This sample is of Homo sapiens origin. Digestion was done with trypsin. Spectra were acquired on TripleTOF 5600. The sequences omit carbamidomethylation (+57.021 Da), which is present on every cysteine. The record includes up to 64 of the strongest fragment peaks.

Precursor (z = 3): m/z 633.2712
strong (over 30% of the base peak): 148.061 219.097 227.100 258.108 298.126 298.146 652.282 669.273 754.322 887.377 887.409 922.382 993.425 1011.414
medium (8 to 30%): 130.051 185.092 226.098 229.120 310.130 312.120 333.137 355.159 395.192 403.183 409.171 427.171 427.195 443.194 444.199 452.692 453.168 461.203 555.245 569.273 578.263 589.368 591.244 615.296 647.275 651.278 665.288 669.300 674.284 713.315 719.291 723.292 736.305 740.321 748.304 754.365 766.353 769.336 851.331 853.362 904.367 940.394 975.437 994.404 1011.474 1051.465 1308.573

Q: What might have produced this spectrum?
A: AADPPAENSSAPEAEQGGAE - 99%

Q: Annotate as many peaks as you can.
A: 887.377 is y9; 258.108 is b3; 652.282 is b7; 993.425 is b11-18; 922.382 is b10-18; 148.061 is y1; 219.097 is y2; 940.394 is b10; 1308.573 is b14; 333.137 is y4; 853.362 is b9; 461.203 is y5; 355.159 is b4; 395.192 is internal PPAE; 130.051 is y1-18; 994.404 is b11-17; 443.194 is y5-18

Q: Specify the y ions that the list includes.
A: y1, y2, y4, y5 and y9.

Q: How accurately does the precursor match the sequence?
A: Error -2.9 ppm vs. calculated m/z 633.2731.

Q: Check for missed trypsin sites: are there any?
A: Missed sites: 0.

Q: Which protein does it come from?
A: Y-box-binding protein 1 (YBX1, P67809), residues 305 to 324.